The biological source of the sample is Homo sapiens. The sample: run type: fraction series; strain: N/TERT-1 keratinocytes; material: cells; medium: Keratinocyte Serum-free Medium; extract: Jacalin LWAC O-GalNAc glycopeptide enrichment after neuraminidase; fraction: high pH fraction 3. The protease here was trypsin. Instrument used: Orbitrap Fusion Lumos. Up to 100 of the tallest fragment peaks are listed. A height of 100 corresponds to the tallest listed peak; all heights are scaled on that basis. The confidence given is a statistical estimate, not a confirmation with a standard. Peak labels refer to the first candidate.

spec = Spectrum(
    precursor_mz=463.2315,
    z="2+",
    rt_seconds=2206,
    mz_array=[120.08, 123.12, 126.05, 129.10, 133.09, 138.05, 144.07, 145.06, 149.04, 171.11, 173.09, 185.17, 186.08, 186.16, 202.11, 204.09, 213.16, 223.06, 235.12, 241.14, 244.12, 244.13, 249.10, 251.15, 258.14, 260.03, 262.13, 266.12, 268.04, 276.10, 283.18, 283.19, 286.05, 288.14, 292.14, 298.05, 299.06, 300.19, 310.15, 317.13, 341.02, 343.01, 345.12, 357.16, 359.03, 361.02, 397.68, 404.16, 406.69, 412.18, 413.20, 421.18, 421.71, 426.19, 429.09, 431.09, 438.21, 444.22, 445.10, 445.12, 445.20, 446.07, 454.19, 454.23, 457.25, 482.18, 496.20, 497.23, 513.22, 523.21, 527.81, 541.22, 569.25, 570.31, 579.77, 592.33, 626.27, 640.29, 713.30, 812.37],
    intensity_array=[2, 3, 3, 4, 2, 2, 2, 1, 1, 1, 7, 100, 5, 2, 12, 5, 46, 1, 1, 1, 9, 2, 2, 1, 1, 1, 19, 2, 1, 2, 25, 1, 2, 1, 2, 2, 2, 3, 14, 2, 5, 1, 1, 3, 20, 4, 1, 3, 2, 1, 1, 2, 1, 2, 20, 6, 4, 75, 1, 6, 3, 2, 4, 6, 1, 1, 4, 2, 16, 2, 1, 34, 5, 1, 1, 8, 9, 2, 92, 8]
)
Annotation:
y2 173.09
y3 310.15
y4 438.21
y5 569.25
y6 626.27
y7 713.30
y7^2 357.16
y8 812.37
y8^2 406.69
b2 213.16
b3 300.19
y3-H2O 292.14
y4-NH3 421.18
y8-H2O^2 397.68
a2 185.17
precursor-H2O^2 454.23
internal SG 145.06
internal HP 235.12
internal VSG 244.13
internal QH 266.12
internal SGM 276.10
internal GMQ 317.13
internal SGMQ 404.16
internal GMQH 454.19
Peptide call: LVSGMQHPG (prob. 0.99)
Monoisotopic mass: 924.4487 Da
Intensity explained: 49%
Bonds covered: 7 of 8
Taxon: Homo sapiens
Cleavage: one end was not made by the enzyme
Order not shown by the fragments: P8-G9